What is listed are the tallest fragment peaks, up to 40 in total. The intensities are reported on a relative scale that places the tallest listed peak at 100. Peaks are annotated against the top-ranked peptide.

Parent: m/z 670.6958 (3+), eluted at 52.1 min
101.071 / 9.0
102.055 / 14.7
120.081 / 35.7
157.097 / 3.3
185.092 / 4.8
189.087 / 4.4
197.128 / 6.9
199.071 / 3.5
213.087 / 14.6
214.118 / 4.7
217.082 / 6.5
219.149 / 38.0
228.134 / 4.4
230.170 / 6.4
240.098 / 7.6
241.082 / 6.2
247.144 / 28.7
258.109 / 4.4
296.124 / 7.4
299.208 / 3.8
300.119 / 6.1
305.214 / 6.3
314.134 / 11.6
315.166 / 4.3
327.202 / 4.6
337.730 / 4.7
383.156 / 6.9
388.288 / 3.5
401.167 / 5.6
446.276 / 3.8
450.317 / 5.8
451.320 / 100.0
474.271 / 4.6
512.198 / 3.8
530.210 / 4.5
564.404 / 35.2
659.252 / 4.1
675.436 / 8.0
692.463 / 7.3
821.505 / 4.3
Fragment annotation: 451.320 -> y1, 564.404 -> y2, 692.463 -> y3, 821.505 -> y4, 247.144 -> b2, 675.436 -> y3-NH3, 219.149 -> a2, 157.097 -> VG internal, 185.092 -> SP internal, 189.087 -> TS internal, 199.071 -> DT-H2O internal, 213.087 -> PD internal, 214.118 -> VGG internal, 217.082 -> DT internal, 228.134 -> GGL internal, 240.098 -> EQ-H2O internal, 258.109 -> EQ internal, 296.124 -> PDT-H2O internal, 300.119 -> SPD internal, 314.134 -> PDT internal, 315.166 -> GGLS internal, 327.202 -> VGGL internal, 401.167 -> SPDT internal, 530.210 -> PDTSE internal, 659.252 -> PDTSEE internal, 101.071 -> imm Q, 102.055 -> imm E, 120.081 -> imm F, 305.214 -> cleaved tag
ID: VFVGGLSPDTSEEQIK(tmtpro)
Estimated confidence: 85%
Alternative assignments: something unlisted [15%]
Modified residues: a TMTpro tag on K16 | Elemental formula: C83[13C]7H145N19[15N]2O30 | Precursor error: +0.7 ppm | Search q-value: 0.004 | Order not fixed by the main ion series: V1-F2, V3-E12

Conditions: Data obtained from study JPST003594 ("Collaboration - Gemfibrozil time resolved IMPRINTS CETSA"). The specimen is from Homo sapiens. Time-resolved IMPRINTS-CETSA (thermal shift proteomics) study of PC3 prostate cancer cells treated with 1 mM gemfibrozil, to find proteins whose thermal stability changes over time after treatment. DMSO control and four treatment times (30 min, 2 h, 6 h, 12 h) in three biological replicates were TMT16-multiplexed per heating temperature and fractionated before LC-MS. PC3 cells treated with gemfibrozil or DMSO, heat-challenged at several temperatures, soluble proteins digested, TMT16 labelled and pooled per temperature, fractionated offline, analysed on a Q Exactive. The sample: strain: PC3; fraction: 5. The peptides come from proteins digested with trypsin. The spectra come from Q Exactive, and fragmentation was by HCD.